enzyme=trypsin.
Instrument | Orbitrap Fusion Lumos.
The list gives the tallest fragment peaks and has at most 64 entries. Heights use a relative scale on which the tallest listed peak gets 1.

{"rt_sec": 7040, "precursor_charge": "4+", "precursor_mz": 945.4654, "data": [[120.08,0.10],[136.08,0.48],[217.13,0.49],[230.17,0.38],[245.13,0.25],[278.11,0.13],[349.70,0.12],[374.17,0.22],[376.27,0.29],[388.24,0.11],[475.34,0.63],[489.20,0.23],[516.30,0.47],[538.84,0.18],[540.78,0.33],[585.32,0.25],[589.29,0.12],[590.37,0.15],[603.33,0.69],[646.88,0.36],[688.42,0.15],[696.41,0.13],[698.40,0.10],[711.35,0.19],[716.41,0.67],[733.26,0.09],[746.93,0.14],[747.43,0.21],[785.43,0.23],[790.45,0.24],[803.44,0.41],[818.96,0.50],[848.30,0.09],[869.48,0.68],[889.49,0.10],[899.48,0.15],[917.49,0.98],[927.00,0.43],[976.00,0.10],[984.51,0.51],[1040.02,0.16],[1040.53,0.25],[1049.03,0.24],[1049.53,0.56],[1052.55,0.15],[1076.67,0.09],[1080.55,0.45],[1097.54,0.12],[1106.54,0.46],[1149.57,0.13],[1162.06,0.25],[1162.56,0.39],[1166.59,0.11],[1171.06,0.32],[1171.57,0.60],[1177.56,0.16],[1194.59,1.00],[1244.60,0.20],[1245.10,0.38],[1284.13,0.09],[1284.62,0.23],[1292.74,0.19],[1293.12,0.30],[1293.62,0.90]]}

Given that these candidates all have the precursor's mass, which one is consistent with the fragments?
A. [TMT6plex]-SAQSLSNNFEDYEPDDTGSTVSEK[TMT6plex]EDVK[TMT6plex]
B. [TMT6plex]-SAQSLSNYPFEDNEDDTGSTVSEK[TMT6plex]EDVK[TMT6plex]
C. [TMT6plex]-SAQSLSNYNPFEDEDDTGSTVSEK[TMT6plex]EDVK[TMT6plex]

[TMT6plex]-SAQSLSNYNPFEDEDDTGSTVSEK[TMT6plex]EDVK[TMT6plex], option C. Count the b and y ions that match: 21 for A, 22 for B and 27 for C.

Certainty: very strong, 99%
Fragment assignments: 120.08 = F immonium; 136.08 = Y immonium; 217.13 = internal PF-CO; 230.17 = tag ion; 245.13 = internal PF; 278.11 = internal NY; 374.17 = internal PFE; 376.27 = y1; 388.24 = b2; 475.34 = y2; 489.20 = internal PFED; 516.30 = b3; 538.84 = y5++; 585.32 = b4-H2O; 590.37 = y3; 603.33 = b4; 646.88 = y7++; 688.42 = a5; 696.41 = y8++; 698.40 = b5-H2O; 716.41 = b5; 733.26 = internal PFEDED; 746.93 = y9++; 747.43 = y9++ M+1; 785.43 = b6-H2O; 790.45 = y10++; 803.44 = b6; 818.96 = y11++; 869.48 = y12++; 889.49 = a7; 899.48 = b7-H2O; 917.49 = b7; 927.00 = y13++; 976.00 = y14-NH3++; 984.51 = y14++; 1040.02 = y15-H2O++; 1040.53 = y15-NH3++; 1049.03 = y15++; 1049.53 = y15++ M+1; 1052.55 = a8; 1076.67 = y5; 1080.55 = b8; 1097.54 = y16-H2O++; 1106.54 = y16++; 1162.06 = y17-H2O++; 1162.56 = y17-NH3++; 1166.59 = a9; 1171.06 = y17++; 1171.57 = y17++ M+1; 1177.56 = b9-NH3; 1194.59 = b9; 1244.60 = y18++; 1245.10 = y18++ M+1; 1284.13 = y19-H2O++; 1284.62 = y19-NH3++; 1292.74 = y7; 1293.12 = y19++; 1293.62 = y19++ M+1